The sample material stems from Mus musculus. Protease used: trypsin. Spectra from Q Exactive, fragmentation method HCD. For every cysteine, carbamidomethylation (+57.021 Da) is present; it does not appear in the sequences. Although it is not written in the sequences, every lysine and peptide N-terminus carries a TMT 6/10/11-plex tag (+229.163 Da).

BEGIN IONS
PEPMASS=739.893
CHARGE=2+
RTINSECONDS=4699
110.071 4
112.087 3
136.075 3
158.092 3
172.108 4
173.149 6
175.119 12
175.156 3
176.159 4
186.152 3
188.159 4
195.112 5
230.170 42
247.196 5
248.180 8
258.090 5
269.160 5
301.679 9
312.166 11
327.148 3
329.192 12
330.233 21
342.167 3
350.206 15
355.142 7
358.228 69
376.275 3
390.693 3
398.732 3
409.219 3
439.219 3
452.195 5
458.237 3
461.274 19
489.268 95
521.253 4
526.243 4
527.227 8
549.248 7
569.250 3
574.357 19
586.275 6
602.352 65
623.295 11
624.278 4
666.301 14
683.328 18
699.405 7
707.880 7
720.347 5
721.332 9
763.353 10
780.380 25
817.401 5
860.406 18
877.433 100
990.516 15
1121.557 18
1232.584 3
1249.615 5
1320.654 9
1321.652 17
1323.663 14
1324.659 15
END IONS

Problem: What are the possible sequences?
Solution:
1) QMLPPPPCPGR, probability 0.99

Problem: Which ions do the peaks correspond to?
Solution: imm(R-17) 112.087, y1-17 158.092, y1 175.119, int. PP 195.112, tag ion 230.170, int. PC 258.090, y3-17 312.166, y3 329.192, a1 330.233, y6^2 342.167, int. PPC 355.142, b1 358.228, y7^2 390.693, y8^2 439.219, int. PPPC 452.195, a2 461.274, b2 489.268, int. PPPPC 549.248, y5-17 569.250, a3 574.357, y5 586.275, b3 602.352, y6-17 666.301, y6 683.328, b4 699.405, y7-17 763.353, y7 780.380, y8-17 860.406, y8 877.433, y9 990.516, y10 1121.557

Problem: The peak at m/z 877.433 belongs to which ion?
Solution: The peak at m/z 877.433 is y8: the last 8 residues (PPPPCPGR), charge 1+.